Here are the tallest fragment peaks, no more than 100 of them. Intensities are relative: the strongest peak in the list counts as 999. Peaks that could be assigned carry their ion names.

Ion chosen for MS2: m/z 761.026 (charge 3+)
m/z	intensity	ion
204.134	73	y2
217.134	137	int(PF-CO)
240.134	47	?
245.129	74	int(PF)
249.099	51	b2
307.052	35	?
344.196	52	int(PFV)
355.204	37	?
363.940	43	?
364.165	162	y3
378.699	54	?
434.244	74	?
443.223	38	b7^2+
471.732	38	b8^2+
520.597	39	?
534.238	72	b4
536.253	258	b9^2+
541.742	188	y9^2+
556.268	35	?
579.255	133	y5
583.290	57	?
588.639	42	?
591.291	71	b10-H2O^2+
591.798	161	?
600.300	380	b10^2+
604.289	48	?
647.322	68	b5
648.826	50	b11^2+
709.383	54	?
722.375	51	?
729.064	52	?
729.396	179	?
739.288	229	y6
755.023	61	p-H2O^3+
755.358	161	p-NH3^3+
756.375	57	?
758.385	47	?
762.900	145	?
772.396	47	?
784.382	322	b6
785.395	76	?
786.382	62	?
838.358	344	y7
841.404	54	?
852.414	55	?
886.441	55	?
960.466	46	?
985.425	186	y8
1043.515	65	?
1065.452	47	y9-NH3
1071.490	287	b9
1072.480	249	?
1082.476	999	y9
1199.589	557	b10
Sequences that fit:
* [Gln->pyro-Glu]-QHERIHTGEKPFVC[Carbamidomethyl]SQC[Carbamidomethyl]GK: confident, 99%
Modified residues: cyclisation to pyroglutamate on the N-terminus, carbamidomethylation on C14 and carbamidomethylation on C17
Chemical formula: C96H149N31O30S2
Explained intensity: 72%
Bond coverage: 14 of 18
Source protein: Zinc finger protein 460 (ZNF460, Q14592)
Taxon: Homo sapiens

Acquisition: Sample from Homo sapiens. Recorded for this sample: strain: U2OS; treatment: untreated; time: 0 h; extract: His10-SUMO-2 conjugate purification (denaturing). Protein cleavage by trypsin. The method of fragmentation was HCD.